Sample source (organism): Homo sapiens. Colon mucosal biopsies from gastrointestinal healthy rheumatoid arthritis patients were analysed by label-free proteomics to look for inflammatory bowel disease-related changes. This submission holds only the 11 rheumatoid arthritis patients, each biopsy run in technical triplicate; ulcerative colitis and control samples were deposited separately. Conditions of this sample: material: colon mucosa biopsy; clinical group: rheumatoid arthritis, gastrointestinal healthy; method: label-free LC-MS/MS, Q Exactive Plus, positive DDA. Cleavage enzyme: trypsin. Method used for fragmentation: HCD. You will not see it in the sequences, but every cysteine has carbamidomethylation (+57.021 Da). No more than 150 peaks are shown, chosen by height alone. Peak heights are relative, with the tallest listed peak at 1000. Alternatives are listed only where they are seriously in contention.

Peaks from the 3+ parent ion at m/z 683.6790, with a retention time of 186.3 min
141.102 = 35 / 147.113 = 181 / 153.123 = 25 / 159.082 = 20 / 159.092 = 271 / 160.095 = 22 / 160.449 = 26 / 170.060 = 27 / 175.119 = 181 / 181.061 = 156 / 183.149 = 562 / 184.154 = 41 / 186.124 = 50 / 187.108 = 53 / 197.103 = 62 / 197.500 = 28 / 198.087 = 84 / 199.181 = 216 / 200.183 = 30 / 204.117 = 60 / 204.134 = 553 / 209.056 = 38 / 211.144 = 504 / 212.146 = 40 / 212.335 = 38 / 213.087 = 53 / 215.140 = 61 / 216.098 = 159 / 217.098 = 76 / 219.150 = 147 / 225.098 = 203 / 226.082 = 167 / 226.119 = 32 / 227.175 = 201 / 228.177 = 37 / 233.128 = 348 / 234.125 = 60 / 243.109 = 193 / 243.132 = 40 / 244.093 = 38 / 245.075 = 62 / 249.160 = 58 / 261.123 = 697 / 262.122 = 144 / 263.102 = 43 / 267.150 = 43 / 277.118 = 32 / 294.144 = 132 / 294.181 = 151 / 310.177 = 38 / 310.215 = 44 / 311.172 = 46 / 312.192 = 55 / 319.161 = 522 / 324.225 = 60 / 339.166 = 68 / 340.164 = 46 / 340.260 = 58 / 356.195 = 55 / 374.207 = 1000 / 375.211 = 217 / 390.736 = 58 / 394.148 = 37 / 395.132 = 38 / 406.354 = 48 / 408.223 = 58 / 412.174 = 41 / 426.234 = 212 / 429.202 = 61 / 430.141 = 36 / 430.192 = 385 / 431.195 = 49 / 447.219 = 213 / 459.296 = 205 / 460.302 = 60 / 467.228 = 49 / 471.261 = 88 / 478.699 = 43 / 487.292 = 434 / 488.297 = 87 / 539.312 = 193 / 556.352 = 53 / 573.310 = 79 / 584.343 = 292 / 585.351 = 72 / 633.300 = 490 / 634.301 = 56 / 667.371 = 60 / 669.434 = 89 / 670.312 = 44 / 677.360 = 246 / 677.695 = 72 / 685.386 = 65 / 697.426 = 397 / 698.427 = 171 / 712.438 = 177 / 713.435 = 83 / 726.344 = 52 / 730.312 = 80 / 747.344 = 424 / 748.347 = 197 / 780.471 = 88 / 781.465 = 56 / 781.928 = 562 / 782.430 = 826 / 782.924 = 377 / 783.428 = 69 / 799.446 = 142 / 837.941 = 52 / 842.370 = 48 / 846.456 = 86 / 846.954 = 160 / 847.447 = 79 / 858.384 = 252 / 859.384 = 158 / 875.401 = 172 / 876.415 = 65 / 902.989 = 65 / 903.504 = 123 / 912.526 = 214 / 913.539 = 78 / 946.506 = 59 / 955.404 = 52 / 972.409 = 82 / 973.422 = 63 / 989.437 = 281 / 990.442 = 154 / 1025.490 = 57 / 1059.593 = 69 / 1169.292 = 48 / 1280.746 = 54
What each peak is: y1+ at 147.11, y2+ at 204.13, y3+ at 319.16, y4+ at 447.22, y5+ at 633.30, y6+ at 747.34, y7+ at 875.40, y8+ at 989.44, b2+ at 211.14, b3+ at 374.21, b4+ at 487.29, b5+ at 584.34, b6+ at 697.43, b8+ at 912.53, b9+ at 1059.59, y2-H2O+ at 186.12, y2-NH3+ at 187.11, y4-NH3+ at 430.19, y6-NH3+ at 730.31, y8-NH3+ at 972.41, b3-H2O+ at 356.20, b7-H2O+ at 780.47, a2+ at 183.15, a4+ at 459.30, a5+ at 556.35, a6+ at 669.43, internal-TN-H2O at 198.09, internal-IT at 215.14, internal-TN at 216.10, internal-PY-CO at 233.13, internal-NQ at 243.11, internal-QD at 244.09, internal-PY at 261.12, internal-PIT-H2O at 294.18, internal-PIT at 312.19, internal-PITN at 426.23, internal-PYLP at 471.26, imm(W) at 159.09, imm(W) isotope at 160.10, a2+ isotope at 184.15, b2+ isotope at 212.15, b3+ isotope at 375.21, y4-NH3+ isotope at 431.20, a4+ isotope at 460.30, b4+ isotope at 488.30, b5+ isotope at 585.35, y5+ isotope at 634.30, b6+ isotope at 698.43, y6+ isotope at 748.35, y8+ isotope at 990.44
Candidates:
- IPYLPITNFNQNWQDGK selected as M+1	90%
Theoretical neutral mass: 2047.0163 Da; Intensity explained: 58%; Organism: Homo sapiens; Neutral mass: 2048.015 Da (M+1 peak)